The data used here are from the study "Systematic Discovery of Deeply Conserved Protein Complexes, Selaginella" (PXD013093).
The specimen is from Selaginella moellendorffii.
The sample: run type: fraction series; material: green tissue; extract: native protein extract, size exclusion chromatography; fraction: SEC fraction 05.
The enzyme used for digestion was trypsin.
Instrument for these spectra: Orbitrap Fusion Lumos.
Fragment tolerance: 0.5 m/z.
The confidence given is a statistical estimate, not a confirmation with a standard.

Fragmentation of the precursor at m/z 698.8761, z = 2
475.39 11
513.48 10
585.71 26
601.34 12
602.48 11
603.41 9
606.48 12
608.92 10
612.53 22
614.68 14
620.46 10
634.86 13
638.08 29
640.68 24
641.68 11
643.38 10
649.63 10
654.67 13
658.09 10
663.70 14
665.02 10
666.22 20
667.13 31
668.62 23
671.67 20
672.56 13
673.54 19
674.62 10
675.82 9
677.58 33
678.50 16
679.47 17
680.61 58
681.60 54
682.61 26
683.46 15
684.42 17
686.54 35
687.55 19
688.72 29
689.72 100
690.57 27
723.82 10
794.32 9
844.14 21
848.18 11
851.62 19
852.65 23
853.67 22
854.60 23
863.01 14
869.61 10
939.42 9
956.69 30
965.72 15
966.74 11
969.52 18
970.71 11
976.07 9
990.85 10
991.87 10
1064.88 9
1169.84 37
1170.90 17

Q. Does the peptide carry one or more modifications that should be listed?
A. No, none to report.

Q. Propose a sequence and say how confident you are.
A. VQSLDELHSLQK - 98%

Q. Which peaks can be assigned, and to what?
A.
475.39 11 y4
513.48 10 none
585.71 26 none
601.34 12 none
602.48 11 none
603.41 9 none
606.48 12 none
608.92 10 none
612.53 22 y5
614.68 14 none
620.46 10 none
634.86 13 none
638.08 29 none
640.68 24 none
641.68 11 none
643.38 10 none
649.63 10 y11²⁺
654.67 13 none
658.09 10 none
663.70 14 none
665.02 10 none
666.22 20 none
667.13 31 none
668.62 23 none
671.67 20 none
672.56 13 none
673.54 19 none
674.62 10 none
675.82 9 none
677.58 33 none
678.50 16 none
679.47 17 none
680.61 58 none
681.60 54 none
682.61 26 none
683.46 15 none
684.42 17 none
686.54 35 none
687.55 19 none
688.72 29 none
689.72 100 precursor-H2O²⁺
690.57 27 none
723.82 10 none
794.32 9 none
844.14 21 none
848.18 11 none
851.62 19 none
852.65 23 none
853.67 22 none
854.60 23 y7
863.01 14 none
869.61 10 none
939.42 9 none
956.69 30 none
965.72 15 none
966.74 11 none
969.52 18 y8
970.71 11 y8 13C
976.07 9 none
990.85 10 none
991.87 10 none
1064.88 9 none
1169.84 37 y10
1170.90 17 y10 13C

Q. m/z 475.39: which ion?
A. That's y4 at m/z 475.39, in other words the last 4 residues (SLQK), charge 1+.

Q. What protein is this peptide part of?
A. phosphoenolpyruvate carboxykinase (ATP) (SELMODRAFT_142633, D8R0I2), residues 46 to 57; it is shared, with other genes numbering 1.

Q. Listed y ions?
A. y4, y5, y7, y8, y10 and y11.